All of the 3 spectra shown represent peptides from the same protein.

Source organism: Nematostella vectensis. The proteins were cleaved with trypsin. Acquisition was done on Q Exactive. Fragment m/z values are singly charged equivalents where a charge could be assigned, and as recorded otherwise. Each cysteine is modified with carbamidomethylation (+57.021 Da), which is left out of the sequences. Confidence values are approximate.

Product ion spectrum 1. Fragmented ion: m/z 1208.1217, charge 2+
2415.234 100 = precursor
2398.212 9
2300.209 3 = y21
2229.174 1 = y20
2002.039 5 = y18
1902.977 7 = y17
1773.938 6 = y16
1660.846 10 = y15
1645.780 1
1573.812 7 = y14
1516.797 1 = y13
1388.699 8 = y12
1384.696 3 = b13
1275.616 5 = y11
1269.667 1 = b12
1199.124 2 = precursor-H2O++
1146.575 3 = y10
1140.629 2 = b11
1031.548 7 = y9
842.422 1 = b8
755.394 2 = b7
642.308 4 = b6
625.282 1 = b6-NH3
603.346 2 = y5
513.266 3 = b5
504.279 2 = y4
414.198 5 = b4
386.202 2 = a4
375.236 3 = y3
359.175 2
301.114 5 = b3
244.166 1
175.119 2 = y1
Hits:
* DANIVELSGKLEDSNNLVESLR, probability 0.99

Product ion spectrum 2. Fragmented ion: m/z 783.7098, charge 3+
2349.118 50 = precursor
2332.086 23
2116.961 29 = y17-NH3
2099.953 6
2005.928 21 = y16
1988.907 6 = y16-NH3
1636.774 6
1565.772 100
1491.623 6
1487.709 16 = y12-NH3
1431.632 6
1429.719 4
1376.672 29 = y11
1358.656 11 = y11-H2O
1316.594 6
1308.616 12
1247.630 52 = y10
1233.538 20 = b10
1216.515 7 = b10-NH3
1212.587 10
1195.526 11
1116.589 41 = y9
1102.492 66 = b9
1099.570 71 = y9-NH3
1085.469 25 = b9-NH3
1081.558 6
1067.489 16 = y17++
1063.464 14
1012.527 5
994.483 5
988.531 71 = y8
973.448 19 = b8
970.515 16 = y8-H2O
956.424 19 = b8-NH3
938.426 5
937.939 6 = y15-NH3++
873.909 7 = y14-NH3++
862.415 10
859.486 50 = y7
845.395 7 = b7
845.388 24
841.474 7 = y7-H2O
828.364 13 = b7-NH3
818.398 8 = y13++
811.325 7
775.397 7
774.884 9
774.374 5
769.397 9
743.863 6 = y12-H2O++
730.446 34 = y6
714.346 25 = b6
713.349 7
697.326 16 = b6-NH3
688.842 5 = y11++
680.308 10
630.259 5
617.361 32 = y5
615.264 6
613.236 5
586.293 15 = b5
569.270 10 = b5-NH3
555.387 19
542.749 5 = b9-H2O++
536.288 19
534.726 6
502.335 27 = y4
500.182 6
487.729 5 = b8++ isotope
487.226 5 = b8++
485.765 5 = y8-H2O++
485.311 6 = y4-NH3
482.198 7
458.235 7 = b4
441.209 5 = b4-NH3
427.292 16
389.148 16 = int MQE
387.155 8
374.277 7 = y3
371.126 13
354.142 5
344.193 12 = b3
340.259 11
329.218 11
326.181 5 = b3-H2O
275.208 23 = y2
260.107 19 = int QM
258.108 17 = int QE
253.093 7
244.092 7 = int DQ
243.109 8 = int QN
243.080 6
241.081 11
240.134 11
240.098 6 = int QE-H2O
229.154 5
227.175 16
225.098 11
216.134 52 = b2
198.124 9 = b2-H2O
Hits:
* SKQNQQMQEMQEELDQVKK, probability 0.99

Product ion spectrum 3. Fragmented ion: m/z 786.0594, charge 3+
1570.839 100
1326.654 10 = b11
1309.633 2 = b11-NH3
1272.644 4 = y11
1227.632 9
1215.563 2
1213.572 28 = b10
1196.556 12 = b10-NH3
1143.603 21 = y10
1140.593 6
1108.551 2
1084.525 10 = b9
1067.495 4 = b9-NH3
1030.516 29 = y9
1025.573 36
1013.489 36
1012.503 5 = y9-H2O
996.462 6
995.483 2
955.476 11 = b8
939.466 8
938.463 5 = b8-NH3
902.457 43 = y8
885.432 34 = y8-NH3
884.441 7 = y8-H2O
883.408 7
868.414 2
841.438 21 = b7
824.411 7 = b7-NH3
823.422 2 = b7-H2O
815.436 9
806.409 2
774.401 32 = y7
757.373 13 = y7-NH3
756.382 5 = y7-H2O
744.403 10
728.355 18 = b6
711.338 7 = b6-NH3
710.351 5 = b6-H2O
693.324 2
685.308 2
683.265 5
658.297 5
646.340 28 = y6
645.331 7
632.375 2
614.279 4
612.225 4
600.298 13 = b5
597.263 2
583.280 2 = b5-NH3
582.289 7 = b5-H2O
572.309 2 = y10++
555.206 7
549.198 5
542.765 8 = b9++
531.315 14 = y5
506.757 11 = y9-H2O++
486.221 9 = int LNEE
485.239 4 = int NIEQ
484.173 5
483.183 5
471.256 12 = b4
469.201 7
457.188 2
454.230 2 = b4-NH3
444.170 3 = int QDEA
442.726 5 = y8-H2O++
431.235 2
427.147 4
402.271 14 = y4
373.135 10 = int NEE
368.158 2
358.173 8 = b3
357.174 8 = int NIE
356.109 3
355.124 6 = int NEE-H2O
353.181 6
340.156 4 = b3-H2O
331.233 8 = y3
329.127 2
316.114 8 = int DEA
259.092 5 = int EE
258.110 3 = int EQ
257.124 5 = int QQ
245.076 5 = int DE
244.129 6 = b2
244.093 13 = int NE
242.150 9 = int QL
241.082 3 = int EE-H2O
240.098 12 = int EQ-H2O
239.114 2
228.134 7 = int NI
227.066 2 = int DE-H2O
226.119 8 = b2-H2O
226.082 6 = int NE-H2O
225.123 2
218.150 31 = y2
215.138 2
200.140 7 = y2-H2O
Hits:
* DKNIEQLNEELQQQDEAIAK, probability 0.99

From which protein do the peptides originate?
Myosin motor domain-containing protein (NEMVEDRAFT_v1g60683, A7RUF8).

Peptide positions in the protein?
DKNIEQLNEELQQQDEAIAK (254-273), DANIVELSGKLEDSNNLVESLR (366-387), SKQNQQMQEMQEELDQVKK (476-494).

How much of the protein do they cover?
The peptides cover 61 of the 513 residues, i.e. 12%.